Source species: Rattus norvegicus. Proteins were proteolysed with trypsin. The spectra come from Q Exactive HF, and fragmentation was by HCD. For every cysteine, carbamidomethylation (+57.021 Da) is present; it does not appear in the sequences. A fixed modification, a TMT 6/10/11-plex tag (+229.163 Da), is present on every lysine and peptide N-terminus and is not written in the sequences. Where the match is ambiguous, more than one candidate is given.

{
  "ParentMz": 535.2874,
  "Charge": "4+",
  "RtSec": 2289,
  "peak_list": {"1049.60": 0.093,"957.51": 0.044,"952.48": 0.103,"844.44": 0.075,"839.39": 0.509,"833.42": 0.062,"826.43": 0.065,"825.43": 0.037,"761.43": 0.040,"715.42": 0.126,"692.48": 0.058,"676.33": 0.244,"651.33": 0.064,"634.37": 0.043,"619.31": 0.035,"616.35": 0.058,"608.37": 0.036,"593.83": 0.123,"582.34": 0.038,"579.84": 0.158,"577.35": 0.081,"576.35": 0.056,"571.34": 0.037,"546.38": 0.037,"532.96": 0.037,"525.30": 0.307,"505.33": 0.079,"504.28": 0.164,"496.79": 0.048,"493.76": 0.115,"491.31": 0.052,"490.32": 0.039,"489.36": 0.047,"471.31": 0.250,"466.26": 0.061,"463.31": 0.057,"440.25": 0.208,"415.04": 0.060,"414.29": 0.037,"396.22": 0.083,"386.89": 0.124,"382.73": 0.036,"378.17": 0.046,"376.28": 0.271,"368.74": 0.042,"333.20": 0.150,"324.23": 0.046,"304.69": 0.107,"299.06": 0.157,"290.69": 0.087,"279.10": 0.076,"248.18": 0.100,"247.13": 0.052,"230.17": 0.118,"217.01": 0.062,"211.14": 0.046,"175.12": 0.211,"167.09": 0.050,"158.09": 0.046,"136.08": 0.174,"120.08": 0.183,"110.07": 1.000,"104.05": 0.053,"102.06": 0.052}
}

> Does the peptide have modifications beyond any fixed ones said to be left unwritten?
Modifications to report: none.

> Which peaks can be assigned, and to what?
m/z 102.06: immonium E
m/z 110.07: immonium H
m/z 136.08: immonium Y
m/z 158.09: y1-NH3
m/z 175.12: y1
m/z 230.17: cleaved tag
m/z 304.69: b4++
m/z 333.20: b5++
m/z 382.73: b6++
m/z 396.22: b10+++
m/z 414.29: b2
m/z 440.25: b7++
m/z 471.31: b3
m/z 496.79: b8++
m/z 504.28: y4
m/z 525.30: b9++
m/z 593.83: b10++
m/z 608.37: b4
m/z 619.31: y5
m/z 676.33: y6
m/z 839.39: y7
m/z 952.48: y8
m/z 1049.60: b9

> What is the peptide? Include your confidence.
ALGHGVDLGHIYGDSLER (very high, 99%)